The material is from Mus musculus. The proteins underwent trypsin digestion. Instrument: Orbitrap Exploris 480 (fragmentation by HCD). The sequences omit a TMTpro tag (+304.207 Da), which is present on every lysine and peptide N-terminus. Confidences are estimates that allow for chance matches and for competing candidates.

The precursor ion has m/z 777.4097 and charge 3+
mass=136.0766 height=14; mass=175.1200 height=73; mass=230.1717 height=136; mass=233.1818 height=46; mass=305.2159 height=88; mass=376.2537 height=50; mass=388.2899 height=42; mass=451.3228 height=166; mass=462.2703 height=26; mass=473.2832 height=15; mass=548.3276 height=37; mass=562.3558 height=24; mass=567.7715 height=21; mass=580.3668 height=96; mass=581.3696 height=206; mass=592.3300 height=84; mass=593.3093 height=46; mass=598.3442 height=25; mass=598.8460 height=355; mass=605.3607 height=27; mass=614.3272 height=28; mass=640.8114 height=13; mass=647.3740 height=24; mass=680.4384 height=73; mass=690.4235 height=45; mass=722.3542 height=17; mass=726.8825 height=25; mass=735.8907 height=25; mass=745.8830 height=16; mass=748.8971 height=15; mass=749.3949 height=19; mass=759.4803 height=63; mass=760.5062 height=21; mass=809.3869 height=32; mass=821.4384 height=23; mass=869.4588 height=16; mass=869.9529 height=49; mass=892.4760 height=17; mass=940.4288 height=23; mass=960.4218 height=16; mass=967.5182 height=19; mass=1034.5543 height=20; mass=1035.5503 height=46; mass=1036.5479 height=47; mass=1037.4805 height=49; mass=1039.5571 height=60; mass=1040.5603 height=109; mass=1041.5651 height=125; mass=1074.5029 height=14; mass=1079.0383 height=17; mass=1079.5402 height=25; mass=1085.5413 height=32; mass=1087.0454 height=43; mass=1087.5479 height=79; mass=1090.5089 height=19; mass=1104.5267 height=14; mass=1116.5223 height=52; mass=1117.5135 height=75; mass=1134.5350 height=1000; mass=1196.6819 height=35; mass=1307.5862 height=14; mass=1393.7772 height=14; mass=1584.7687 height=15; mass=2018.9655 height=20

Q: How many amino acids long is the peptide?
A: 16 residues long.

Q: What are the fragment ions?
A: 175.1200 = y_1 +R | 462.2703 = y_4 +TSV | 593.3093 = y_5 +M | 722.3542 = y_6 +E | 809.3869 = y_7 +S | 940.4288 = y_8 +M | 1037.4805 = y_9 +P | 1134.5350 = y_10 +P | 567.7715 = y_10 2+ | 869.9529 = y_13 2+ +KGD | 376.2537 = b_1 +A | 592.3300 = b_3 +TD | 1196.6819 = b_6 +KGD | 598.8460 = b_6 2+ | 647.3740 = b_7 2+ +P | 869.4588 = b_11 2+ | 1116.5223 = y_10-H2O | 1117.5135 = y_10-NH3 | 605.3607 = DKG internal | 305.2159 = cleaved tag

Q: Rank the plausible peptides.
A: ATDKGDPPMSEMTSVR
Estimated confidence: 99%